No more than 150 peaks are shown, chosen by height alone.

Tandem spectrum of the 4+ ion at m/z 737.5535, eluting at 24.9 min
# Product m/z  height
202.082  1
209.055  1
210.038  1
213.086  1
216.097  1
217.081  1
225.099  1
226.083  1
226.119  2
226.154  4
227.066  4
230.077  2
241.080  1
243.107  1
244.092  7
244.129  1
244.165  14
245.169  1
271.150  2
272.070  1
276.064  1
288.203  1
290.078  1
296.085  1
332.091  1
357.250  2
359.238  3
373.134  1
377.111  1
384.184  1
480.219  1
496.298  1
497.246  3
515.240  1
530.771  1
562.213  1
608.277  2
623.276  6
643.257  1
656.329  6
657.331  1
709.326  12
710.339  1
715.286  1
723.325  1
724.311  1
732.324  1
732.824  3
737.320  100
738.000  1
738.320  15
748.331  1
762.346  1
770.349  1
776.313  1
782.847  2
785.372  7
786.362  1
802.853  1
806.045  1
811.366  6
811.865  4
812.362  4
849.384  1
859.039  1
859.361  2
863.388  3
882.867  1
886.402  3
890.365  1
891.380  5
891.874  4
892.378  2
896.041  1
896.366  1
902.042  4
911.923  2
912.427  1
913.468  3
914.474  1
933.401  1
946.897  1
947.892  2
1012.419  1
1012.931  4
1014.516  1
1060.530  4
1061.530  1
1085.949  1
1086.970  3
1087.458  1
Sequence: DQEC(cam)DKFNQC(cam)GTC(cam)NEFKEC(cam)HAIR via the M+1 peak
Conf.: medium
Alternative assignments: DQEC(cam)DKFN(deam)QC(cam)GTC(cam)NEFKEC(cam)HAIR (very low); DQEC(cam)DKFNQ(deam)C(cam)GTC(cam)NEFKEC(cam)HAIR (very low)
Protein: Cathepsin Z (CTSZ, Q9UBR2)
Taxon: Homo sapiens
Observed mass: 2946.185 Da (M+1 peak)
Marked peaks, assuming the first:
m/z 216.097: a2
m/z 226.083: b2-18
m/z 227.066: b2-17
m/z 244.092: b2
m/z 288.203: y2
m/z 359.238: y3
m/z 373.134: b3
m/z 384.184: y6-18^2
m/z 496.298: y4
m/z 530.771: y8^2
m/z 656.329: y5
m/z 657.331: y5 M+1
m/z 723.325: y11-18^2
m/z 724.311: y17^3
m/z 732.324: y11^2
m/z 732.824: y11^2 M+1
m/z 782.847: y12^2
m/z 785.372: y6
m/z 802.853: y13-17^2
m/z 811.366: y13^2
m/z 811.865: y13^2 M+1
m/z 812.362: y13^2 M+2
m/z 882.867: y14-17^2
m/z 891.380: y14^2
m/z 913.468: y7
m/z 914.474: y7 M+1
m/z 946.897: y15-17^2
m/z 1012.419: y16^2
m/z 1060.530: y8
m/z 1061.530: y8 M+1
m/z 1085.949: y17^2

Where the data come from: Sample species: Homo sapiens. The sample: clinical group: rheumatoid arthritis; material: CD14+ monocytes; treatment: tocilizumab; time: 4 months; method: LC-MS/MS Q Exactive. Digestion was done with trypsin. Fragmentation type: HCD.